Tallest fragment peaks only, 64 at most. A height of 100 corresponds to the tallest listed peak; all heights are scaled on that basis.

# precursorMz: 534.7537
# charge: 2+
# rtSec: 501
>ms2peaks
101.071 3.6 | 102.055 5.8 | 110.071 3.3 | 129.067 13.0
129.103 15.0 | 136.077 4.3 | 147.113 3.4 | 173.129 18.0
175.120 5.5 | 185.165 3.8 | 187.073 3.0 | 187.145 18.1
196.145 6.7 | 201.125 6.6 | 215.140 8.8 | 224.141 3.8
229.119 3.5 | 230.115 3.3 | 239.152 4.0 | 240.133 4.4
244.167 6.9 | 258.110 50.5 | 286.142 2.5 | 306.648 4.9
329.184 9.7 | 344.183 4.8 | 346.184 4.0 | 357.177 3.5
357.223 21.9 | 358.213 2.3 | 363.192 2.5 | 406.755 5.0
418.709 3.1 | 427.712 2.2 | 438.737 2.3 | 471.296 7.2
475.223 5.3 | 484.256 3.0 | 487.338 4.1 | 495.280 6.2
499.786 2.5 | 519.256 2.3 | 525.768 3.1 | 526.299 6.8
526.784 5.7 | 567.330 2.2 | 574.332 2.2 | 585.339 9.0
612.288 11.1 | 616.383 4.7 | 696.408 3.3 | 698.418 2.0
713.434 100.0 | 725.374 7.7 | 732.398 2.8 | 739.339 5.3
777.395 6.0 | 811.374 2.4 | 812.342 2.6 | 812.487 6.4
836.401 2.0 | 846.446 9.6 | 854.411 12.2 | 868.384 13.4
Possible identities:
- TVEGYTNER [90%]
Formula: C44H69N13O18
Matched intensity: 13%
Bond coverage: 4 of 8
Observed mass: 1067.493 Da
Peak annotations: 102.055 is imm. E, 136.077 is imm. Y, 173.129 is a2, 175.120 is y1, 201.125 is b2, 475.223 is y8-H2O²⁺, 519.256 is y4, 739.339 is y6, 868.384 is y7
Likely co-fragmented peptide: AGEVPEAIRK [z=2] - 129.067 is b2, 147.113 is y1, 258.110 is b3, 357.177 is b4, 487.338 is y4, 616.383 is y5, 713.434 is y6

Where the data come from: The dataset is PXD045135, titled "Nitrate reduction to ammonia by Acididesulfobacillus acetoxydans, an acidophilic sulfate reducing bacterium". Source species: Acididesulfobacillus acetoxydans. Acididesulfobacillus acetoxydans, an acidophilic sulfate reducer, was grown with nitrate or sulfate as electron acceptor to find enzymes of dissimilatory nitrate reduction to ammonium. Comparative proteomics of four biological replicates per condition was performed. Recorded for this sample: strain: DSM 29876; material: cells; medium: anoxic basal medium with glycerol and yeast extract; time: mid-exponential phase; treatment: nitrate as electron acceptor (20 mM nitrate). Digest: trypsin. Spectra were acquired by HCD fragmentation; the instrument was Orbitrap Exploris 480.